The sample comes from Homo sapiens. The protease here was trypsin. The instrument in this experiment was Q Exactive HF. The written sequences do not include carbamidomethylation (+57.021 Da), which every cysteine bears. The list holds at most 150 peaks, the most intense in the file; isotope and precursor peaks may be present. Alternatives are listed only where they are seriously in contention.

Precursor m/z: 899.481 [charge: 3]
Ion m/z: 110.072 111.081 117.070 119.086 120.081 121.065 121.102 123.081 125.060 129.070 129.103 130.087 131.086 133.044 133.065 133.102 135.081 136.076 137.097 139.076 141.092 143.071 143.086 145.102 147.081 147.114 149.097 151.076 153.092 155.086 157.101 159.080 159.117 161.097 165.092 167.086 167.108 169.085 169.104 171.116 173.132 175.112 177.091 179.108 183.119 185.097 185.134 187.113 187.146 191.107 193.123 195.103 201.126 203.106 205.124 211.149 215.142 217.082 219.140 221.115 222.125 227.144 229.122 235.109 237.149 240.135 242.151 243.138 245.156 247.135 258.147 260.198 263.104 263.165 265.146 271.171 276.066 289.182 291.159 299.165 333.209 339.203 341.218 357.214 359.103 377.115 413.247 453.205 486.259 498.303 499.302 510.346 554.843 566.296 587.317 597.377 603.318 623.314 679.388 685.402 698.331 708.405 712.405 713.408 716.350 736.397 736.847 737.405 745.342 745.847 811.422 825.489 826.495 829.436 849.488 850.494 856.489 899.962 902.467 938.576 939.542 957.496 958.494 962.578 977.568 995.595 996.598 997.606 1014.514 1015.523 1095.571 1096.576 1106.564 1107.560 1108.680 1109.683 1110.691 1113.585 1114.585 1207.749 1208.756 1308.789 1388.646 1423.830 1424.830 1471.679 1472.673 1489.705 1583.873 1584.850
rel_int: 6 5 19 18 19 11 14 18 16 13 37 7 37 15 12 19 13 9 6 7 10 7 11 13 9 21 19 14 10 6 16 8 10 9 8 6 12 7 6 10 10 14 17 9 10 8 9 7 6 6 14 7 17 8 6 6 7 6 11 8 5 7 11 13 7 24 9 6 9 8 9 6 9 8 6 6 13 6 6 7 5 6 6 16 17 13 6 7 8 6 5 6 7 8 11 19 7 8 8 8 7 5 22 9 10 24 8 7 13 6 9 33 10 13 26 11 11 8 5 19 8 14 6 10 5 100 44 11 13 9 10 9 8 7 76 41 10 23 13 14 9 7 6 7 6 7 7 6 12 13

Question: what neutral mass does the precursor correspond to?
By the relation M = (m/z − 1.00728) × 3, M is 2695.421 Da.

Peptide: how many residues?
24 residues in total.

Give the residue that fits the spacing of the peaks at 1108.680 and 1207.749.
Subtraction gives 99.069, which matches the residue mass of valine (V) (99.068).

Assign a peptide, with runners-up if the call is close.
1. EKVETELQGVCDTVLGLLDSHLIK - near certain

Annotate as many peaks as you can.
| m/z | ion |
|---|---|
| 147.114 | y1 |
| 260.198 | y2 |
| 187.146 | y3^2+ |
| 510.346 | y4 |
| 597.377 | y5 |
| 712.405 | y6 |
| 825.489 | y7 |
| 413.247 | y7^2+ |
| 938.576 | y8 |
| 995.595 | y9 |
| 498.303 | y9^2+ |
| 1108.680 | y10 |
| 554.843 | y10^2+ |
| 1207.749 | y11 |
| 1308.789 | y12 |
| 1423.830 | y13 |
| 1583.873 | y14 |
| 258.147 | b2 |
| 357.214 | b3 |
| 486.259 | b4 |
| 716.350 | b6 |
| 829.436 | b7 |
| 957.496 | b8 |
| 1014.514 | b9 |
| 1113.585 | b10 |
| 1388.646 | b12 |
| 1489.705 | b13 |
| 745.342 | b13^2+ |
| 129.103 | y1-H2O |
| 130.087 | y1-NH3 |
| 240.135 | b2-H2O |
| 121.065 | b2-NH3^2+ |
| 339.203 | b3-H2O |
| 811.422 | b7-H2O |
| 1095.571 | b10-H2O |
| 1471.679 | b13-H2O |
| 359.103 | CDT-H2O internal |
| 377.115 | CDT internal |
| 110.072 | immonium H |
| 133.044 | immonium C(cam) |
| 713.408 | y6 M+1 |
| 745.847 | b13^2+ M+1 |
| 826.495 | y7 M+1 |
| 958.494 | b8 M+1 |
| 996.598 | y9 M+1 |
| 997.606 | y9 M+2 |
| 1015.523 | b9 M+1 |
| 1096.576 | b10-H2O M+1 |
| 1109.683 | y10 M+1 |
| 1110.691 | y10 M+2 |
| 1114.585 | b10 M+1 |
| 1208.756 | y11 M+1 |
| 1424.830 | y13 M+1 |
| 1472.673 | b13-H2O M+1 |